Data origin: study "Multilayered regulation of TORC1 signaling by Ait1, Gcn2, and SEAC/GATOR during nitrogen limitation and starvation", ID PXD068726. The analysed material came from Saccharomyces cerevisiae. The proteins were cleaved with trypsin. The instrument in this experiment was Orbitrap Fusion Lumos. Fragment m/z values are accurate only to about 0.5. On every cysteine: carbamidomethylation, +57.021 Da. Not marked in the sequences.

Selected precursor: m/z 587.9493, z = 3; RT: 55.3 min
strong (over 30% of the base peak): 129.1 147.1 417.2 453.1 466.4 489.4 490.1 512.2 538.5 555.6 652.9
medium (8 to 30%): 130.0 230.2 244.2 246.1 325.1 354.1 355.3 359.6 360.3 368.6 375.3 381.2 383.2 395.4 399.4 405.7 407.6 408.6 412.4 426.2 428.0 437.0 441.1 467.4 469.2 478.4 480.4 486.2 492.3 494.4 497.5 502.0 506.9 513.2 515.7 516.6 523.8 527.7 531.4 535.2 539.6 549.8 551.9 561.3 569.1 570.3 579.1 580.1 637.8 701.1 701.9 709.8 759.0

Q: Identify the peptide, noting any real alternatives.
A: RIIEHS[Phospho]DVENENVK [99%]

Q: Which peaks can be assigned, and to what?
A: 147.1 y1, 246.1 y2, 489.4 y4, 383.2 b3, 512.2 b4, 325.1 b5++, 466.4 b7++, 515.7 b8++, 580.1 b9++, 701.9 b11++, 759.0 b12++, 417.2 b7-H3PO4++, 531.4 b9-H3PO4++, 652.9 b11-H3PO4++, 709.8 b12-H3PO4++, 355.3 a3, 129.1 a1 or y1-H2O, 555.6 prec-H3PO4+++

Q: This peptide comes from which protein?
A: Ubiquitin carboxyl-terminal hydrolase 1 (UBP1, P25037), residues 613 to 626.

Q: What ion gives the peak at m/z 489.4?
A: m/z 489.4 = y4; the last 4 residues (ENVK), charge 1+.

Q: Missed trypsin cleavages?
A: 1 missed, following R1.